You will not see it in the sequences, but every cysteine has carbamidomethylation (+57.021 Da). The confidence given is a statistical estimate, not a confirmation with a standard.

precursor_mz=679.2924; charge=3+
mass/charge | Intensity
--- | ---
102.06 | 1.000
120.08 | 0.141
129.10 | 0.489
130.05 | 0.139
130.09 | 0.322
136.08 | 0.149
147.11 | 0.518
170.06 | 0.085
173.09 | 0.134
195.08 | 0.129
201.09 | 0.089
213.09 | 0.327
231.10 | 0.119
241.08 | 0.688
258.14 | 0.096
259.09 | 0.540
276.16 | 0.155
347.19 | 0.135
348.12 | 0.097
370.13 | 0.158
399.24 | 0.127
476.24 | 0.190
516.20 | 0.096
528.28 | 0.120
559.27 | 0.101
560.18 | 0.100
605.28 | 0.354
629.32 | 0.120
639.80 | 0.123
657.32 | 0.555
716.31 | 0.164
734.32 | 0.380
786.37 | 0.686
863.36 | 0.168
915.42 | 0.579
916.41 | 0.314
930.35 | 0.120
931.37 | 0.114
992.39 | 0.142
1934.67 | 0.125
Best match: RLEEEEEEEEEEEAEK
Confidence: very high, 99%
Modifications: none; Elemental formula: C81H126N20O41; Error: +8.1 ppm; Share of listed intensity explained: 78%; Bond coverage: 13 of 15; Species: Homo sapiens; Measured neutral mass: 2034.855 Da; Order taken from the database: R1-E3
Peak labels:
mz,ion
102.06,imm(E)
129.10,y1-H2O
130.09,y1-NH3
147.11,y1
173.09,internal EA-CO
201.09,internal EA
231.10,internal EE-CO
241.08,internal EE-H2O
258.14,y2-H2O
259.09,internal EE
276.16,y2
347.19,y3
399.24,b3
476.24,y4
528.28,b4
605.28,y5
629.32,a5
657.32,b5
716.31,y6-H2O
734.32,y6
786.37,b6
863.36,y7
915.42,b7
931.37,y15-H2O^2+
992.39,y8

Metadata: Taxon: Homo sapiens. Conditions of this sample: method: Q Exactive, LC-MS/MS. The digestion used trypsin. The spectra were recorded with HCD fragmentation.